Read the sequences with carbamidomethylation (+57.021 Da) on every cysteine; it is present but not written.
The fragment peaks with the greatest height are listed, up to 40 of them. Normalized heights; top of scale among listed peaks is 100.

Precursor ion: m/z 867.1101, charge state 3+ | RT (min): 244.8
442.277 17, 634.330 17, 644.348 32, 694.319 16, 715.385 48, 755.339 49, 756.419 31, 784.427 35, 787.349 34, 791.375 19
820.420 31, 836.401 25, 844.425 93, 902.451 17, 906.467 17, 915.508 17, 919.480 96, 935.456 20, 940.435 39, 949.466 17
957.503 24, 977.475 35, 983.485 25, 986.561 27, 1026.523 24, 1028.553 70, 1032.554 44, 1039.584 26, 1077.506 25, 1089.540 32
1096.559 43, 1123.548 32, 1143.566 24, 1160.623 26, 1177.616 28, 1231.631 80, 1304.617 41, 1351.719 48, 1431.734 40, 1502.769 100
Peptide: AGQALVALGDHAEAAQLYWQALM[+15.9949]R, 60%
Fragment assignments: y4-CH4SO = 442.277 | y5 = 634.330 | y6-CH4SO = 756.419 | y6 = 820.420 | y7-CH4SO = 919.480 | y7 = 983.485 | y8 = 1096.559 | y9-CH4SO = 1160.623 | y12-CH4SO = 1431.734 | y13-CH4SO = 1502.769

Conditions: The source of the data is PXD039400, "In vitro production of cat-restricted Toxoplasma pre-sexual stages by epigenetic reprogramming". Organisms in this study: Homo sapiens and Toxoplasma gondii RH. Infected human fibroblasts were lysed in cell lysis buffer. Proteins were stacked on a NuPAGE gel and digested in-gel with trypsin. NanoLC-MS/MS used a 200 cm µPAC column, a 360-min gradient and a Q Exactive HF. Recorded for this sample: strain: RH AP2XII-1 mAID / AP2XI-2 mAID; material: infected human foreskin fibroblast cells; genotype: AP2XII-1 and AP2XI-2 conditional double knockdown (auxin-inducible degron); treatment: indole-3-acetic acid (AP2 depletion); time: 48 h; medium: DMEM with 10% fetal bovine serum. Peptides were generated by digestion with trypsin. Instrument | Q Exactive HF.